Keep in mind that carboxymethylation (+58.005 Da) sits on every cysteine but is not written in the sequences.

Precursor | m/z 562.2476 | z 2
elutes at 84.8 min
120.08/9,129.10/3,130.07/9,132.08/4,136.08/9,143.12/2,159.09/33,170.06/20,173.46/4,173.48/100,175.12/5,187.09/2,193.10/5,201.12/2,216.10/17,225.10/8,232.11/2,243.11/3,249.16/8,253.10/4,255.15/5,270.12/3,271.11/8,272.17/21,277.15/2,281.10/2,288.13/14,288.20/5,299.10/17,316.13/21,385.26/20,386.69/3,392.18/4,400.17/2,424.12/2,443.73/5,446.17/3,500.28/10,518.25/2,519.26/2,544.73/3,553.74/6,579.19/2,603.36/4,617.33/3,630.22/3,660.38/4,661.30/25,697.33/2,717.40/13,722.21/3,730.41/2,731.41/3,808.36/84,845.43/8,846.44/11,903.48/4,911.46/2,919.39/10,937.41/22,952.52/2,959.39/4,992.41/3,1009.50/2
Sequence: WEFCDIPR
Confidence: 0.99
Other possibilities: none found
Theoretical neutral mass: 1122.4804 Da; Precursor error: +0.2 ppm; Neutral mass: 1122.481 Da
Peak labels: {"175.12": "y1 +R", "272.17": "y2 +P", "385.26": "y3 +I", "500.28": "y4 +D", "661.30": "y5 +C", "808.36": "y6 +F", "937.41": "y7 +E", "316.13": "b2 +WE", "255.15": "y2-NH3", "919.39": "y7-H2O", "288.13": "a2", "553.74": "parent-NH3++", "424.12": "FCD internal", "120.08": "imm. F", "159.09": "imm. W"}

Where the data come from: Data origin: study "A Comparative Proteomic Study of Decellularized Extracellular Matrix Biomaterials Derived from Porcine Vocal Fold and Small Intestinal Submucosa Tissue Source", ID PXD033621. Organism of origin: Sus scrofa. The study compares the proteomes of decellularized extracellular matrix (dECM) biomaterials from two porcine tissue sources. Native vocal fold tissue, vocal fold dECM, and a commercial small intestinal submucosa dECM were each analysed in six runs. Conditions of this sample: material: vocal fold; treatment: decellularized. Cleaved with trypsin. Which instrument? Orbitrap Fusion.